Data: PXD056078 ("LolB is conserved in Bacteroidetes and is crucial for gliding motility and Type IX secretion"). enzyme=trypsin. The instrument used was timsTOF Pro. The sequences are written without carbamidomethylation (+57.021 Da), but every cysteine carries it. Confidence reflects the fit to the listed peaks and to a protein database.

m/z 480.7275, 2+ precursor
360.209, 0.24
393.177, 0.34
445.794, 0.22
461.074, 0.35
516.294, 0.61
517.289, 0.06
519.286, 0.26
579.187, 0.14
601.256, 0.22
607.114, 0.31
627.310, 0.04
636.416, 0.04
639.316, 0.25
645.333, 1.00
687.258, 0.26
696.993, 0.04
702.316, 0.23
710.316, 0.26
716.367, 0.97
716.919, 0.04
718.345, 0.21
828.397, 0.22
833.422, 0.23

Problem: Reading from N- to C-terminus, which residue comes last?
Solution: It is arginine (R).

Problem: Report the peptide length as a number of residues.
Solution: Residue count: 8.

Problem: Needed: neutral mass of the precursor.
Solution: The calculation (m/z − 1.00728) × 2 returns 959.440 Da.

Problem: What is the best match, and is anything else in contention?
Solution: DEAENQVR
Probability: 90%
Close rivals: none found

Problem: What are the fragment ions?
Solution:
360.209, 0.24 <n/a>
393.177, 0.34 <n/a>
445.794, 0.22 <n/a>
461.074, 0.35 <n/a>
516.294, 0.61 <y(4)+>
517.289, 0.06 <n/a>
519.286, 0.26 <n/a>
579.187, 0.14 <n/a>
601.256, 0.22 <n/a>
607.114, 0.31 <n/a>
627.310, 0.04 <y(5)-H2O+>
636.416, 0.04 <n/a>
639.316, 0.25 <n/a>
645.333, 1.00 <y(5)+>
687.258, 0.26 <b(6)+>
696.993, 0.04 <n/a>
702.316, 0.23 <n/a>
710.316, 0.26 <n/a>
716.367, 0.97 <y(6)+>
716.919, 0.04 <n/a>
718.345, 0.21 <n/a>
828.397, 0.22 <y(7)-NH3+>
833.422, 0.23 <n/a>

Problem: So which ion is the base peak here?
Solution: What appears at m/z 645.333 is y(5)+, namely the last 5 residues (ENQVR), charge 1+.

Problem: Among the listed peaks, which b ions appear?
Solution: b6.

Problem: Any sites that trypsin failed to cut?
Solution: Count: 0.